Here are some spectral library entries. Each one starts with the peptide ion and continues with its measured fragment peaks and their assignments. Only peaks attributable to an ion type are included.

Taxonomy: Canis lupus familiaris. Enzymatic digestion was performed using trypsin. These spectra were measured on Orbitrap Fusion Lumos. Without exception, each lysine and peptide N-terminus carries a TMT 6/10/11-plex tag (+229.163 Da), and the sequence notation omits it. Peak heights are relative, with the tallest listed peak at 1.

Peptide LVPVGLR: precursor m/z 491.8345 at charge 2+
112.09:0.028 "imm. R-NH3"
143.12:0.059 "internal GL-CO"
158.09:0.175 "y1-NH3"
169.13:0.077 "internal VP-CO"
171.11:0.050 "internal GL"
175.12:0.527 "y1"
197.13:0.123 "internal VP"
230.17:0.574 "intact tag"
254.15:0.121 "internal PVG"
270.19:0.125 "y2-H2O"
315.26:0.223 "a1"
328.20:0.207 "y3-NH3"
343.25:0.620 "b1"
345.23:0.047 "y3"
353.22:0.031 "internal VPVG"
367.23:0.063 "internal PVGL"
414.33:0.104 "a2"
442.32:1.000 "b2"
482.83:0.046 "parent-H2O^2"
524.32:0.256 "y5-NH3"
539.38:0.043 "b3"
541.35:0.480 "y5"
610.45:0.083 "a4"
623.39:0.041 "y6-NH3"
638.44:0.205 "b4"
640.42:0.283 "y6"
695.47:0.479 "b5"
ID confidence: 98%

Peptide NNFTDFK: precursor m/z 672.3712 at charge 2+
230.17:1.000 "intact tag"
344.21:0.146 "b1"
376.28:0.491 "y1"
458.26:0.090 "b2"
523.34:0.458 "y2"
638.37:0.123 "y3"
663.86:0.167 "parent-NH3^2"
706.37:0.100 "b4"
739.42:0.103 "y4"
821.40:0.388 "b5"
1000.53:0.106 "y6"
ID confidence: 99%

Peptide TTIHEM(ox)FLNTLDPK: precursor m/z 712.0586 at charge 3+
110.07:0.171 "imm. H"
120.08:0.041 "imm. F"
213.09:0.024 "internal DP"
230.17:0.313 "intact tag"
341.71:0.181 "b4^2"
376.28:0.267 "y1"
432.27:0.076 "b2"
473.33:1.000 "y2"
517.36:0.056 "a3"
545.35:0.188 "b3"
553.28:0.096 "b7^2"
588.36:0.071 "y3"
609.82:0.037 "b8^2"
666.85:0.045 "b9^2"
682.41:0.088 "b4"
811.45:0.379 "b5"
894.49:0.034 "b6-CH4SO"
916.53:0.060 "y6"
958.49:0.376 "b6"
ID confidence: 99%

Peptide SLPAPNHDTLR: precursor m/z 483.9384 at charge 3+
110.07:0.191 "imm. H"
158.09:0.095 "y1-NH3"
175.12:0.281 "y1"
212.10:0.050 "internal PN"
230.17:0.369 "intact tag"
252.11:0.037 "internal NH"
253.09:0.057 "internal HD"
288.20:0.056 "y2"
317.20:0.350 "b1"
369.68:0.074 "y6-NH3^2"
389.25:0.354 "y3"
402.29:0.177 "a2"
412.28:0.075 "b2-H2O"
430.29:1.000 "b2"
478.27:0.038 "parent-NH3^3"
504.28:0.253 "y4"
527.34:0.117 "b3"
570.38:0.185 "a4"
598.38:0.443 "b4"
624.31:0.046 "y5-NH3"
641.34:0.328 "y5"
755.38:0.168 "y6"
809.48:0.064 "b6"
835.40:0.091 "y7-NH3"
852.43:0.217 "y7"
ID confidence: 99%

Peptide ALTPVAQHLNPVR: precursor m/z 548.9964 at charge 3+
101.07:0.089 "imm. Q"
110.07:0.586 "imm. H"
169.13:0.188 "internal PV-CO"
175.12:0.512 "y1"
197.13:0.141 "internal PV"
212.10:0.121 "internal NP"
223.16:0.105 "internal HL-CO"
230.17:0.566 "intact tag"
251.15:0.103 "internal HL"
273.21:0.076 "a1"
301.21:0.247 "b1"
354.21:0.328 "y3-NH3"
365.19:0.072 "internal HLN"
368.22:0.282 "y6^2"
371.24:0.513 "y3"
386.30:0.103 "a2"
414.29:0.512 "b2"
450.25:0.093 "internal AQHL"
468.26:0.339 "y4-NH3"
485.28:0.872 "y4"
497.33:0.605 "b3-H2O"
524.31:0.164 "b8^2"
598.37:1.000 "y5"
637.87:0.158 "b10^2"
683.46:0.140 "a5"
711.46:0.705 "b5"
735.43:0.927 "y6"
754.51:0.091 "a6"
782.50:0.515 "b6"
846.46:0.084 "y7-NH3"
863.49:0.277 "y7"
882.56:0.125 "a7"
910.56:0.578 "b7"
917.50:0.109 "y8-NH3"
934.52:0.496 "y8"
1130.65:0.165 "y10"
ID confidence: 99%

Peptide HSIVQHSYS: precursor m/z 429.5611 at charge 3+
101.07:0.109 "imm. Q"
106.05:0.061 "y1"
110.07:0.919 "imm. H"
136.08:0.596 "imm. Y"
184.12:0.172 "b1^2"
207.09:0.094 "internal HS-H2O"
218.63:0.102 "b2-H2O^2"
225.10:0.267 "internal HS"
230.17:0.759 "intact tag"
251.10:0.056 "y2-H2O"
266.12:0.083 "internal QH"
269.11:0.085 "y2"
275.17:0.081 "b3-H2O^2"
284.18:0.119 "b3^2"
333.71:0.100 "b4^2"
339.23:0.231 "a1"
365.19:0.095 "internal VQH"
367.23:0.706 "b1"
397.74:0.059 "b5^2"
426.27:0.172 "a2"
436.25:0.254 "b2-H2O"
452.22:0.062 "internal VQHS"
454.26:1.000 "b2"
475.19:0.131 "y4-H2O"
493.20:0.092 "y4"
539.35:0.114 "a3"
549.33:0.185 "b3-H2O"
567.35:0.516 "b3"
648.40:0.060 "b4-H2O"
666.41:0.434 "b4"
766.48:0.075 "a5"
794.47:0.426 "b5"
ID confidence: 99%